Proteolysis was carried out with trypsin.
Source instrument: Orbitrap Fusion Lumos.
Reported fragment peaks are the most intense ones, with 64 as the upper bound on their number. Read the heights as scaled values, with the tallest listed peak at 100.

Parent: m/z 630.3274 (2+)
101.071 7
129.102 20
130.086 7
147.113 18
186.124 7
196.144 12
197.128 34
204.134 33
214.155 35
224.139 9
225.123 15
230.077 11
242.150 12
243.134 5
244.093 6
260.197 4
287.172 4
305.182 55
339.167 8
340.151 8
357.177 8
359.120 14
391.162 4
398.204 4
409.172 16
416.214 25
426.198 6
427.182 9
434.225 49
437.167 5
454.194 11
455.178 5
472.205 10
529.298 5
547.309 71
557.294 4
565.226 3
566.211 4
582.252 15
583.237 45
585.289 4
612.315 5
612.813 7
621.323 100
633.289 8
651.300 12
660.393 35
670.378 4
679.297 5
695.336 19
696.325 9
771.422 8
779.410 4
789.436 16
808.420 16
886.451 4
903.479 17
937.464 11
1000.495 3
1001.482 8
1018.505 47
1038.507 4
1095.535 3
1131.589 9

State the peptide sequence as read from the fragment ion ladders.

The 2+ precursor ion, m/z 630.3274, has neutral mass 1258.640 Da.

y ladder, read from the C-terminal end, beginning with water plus a proton (19.018):
y1 147.113: +128.095 = K
y2 204.134: +57.021 = G
y3 305.182: +101.048 = T
y4 434.225: +129.043 = E
y5 547.309: +113.084 = L/I
y6 660.393: +113.084 = L/I
y7 789.436: +129.043 = E
y8 903.479: +114.043 = N
y9 1018.505: +115.026 = D
y10 1131.589: +113.084 = L/I
Going from the last y ion to the whole peptide (MH+): 128.06 = Q

b series, read from the N-terminus, starting from a proton (1.007):
b2 242.150: +241.143 = a gap that could be L/I + Q
b3 357.177: +115.027 = D

For the matched peptide, QLDNEIIETGK, the calculated mass is 1258.640 Da. The mass differences alone cannot distinguish L from I.

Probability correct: 0.99
Ion assignments:
621.323	p-18^2+
547.309	y5
305.182	y3
434.225	y4
1018.505	y9
583.237	b5-17
660.393	y6
214.155	a2
204.134	y2
416.214	y4-18
129.102	y1-18
695.336	b6-18
147.113	y1
903.479	y8
808.420	b7-18
789.436	y7
582.252	b5-18
225.123	b2-17
359.120	internal-DNE
242.150	b2
230.077	internal-DN
937.464	b8-18
454.194	b4-17
472.205	internal-LDNE
224.139	b2-18
1131.589	y10
696.325	b6-17
340.151	b3-17
771.422	y7-18
1001.482	y9-17
339.167	b3-18
357.177	b3
101.071	a1
130.086	y1-17
186.124	y2-18
244.093	internal-NE
529.298	y5-18
243.134	internal-EI
557.294	y10-18^2+
886.451	y8-17
287.172	y3-18
1038.507	b9-18
1095.535	b10-18
1000.495	y9-18